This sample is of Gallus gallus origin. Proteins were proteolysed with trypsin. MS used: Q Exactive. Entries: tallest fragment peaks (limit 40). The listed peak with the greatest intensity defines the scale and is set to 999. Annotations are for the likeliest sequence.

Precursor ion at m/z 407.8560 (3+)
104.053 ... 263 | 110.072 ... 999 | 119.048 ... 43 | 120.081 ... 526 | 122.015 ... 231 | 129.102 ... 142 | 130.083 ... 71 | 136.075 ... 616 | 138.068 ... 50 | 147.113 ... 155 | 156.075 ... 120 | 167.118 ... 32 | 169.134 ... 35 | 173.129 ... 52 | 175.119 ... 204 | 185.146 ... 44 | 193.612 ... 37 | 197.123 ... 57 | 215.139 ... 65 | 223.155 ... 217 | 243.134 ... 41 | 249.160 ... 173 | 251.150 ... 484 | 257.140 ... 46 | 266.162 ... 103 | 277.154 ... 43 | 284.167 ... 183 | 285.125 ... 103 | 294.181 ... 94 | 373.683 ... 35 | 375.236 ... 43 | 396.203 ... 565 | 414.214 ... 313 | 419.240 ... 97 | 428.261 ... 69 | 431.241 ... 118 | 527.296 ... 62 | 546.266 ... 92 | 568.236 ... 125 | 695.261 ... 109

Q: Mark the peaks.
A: 147.113 [y1 +K]; 284.167 [y2 +H]; 431.241 [y3 +F]; 546.266 [y4 +D]; 695.261 [y5 +C[+45.9877]]; 251.150 [b2 +HL]; 414.214 [b3 +Y]; 527.296 [b4 +I]; 129.102 [y1-H2O]; 266.162 [y2-H2O]; 396.203 [b3-H2O]; 223.155 [a2]; 249.160 [int. LY-CO]; 277.154 [int. LY]; 110.072 [imm(H)]; 120.081 [imm(F)]; 136.075 [imm(Y)]

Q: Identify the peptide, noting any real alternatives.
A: HLYIC[+45.9877]DFHK
Reliability: firm, 99%
Also possible: -

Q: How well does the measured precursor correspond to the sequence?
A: Compared with the calculated m/z (407.8563), the error amounts to -0.7 ppm.

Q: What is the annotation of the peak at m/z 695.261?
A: The ion y5 accounts for m/z 695.261: the last 5 residues (CDFHK), charge 1+.

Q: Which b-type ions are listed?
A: b2, b3 and b4.

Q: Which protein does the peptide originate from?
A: Sin3A associated protein 30 (SAP30, A0A8V0XEU3), residues 114 to 122; it is shared, with other genes numbering 1.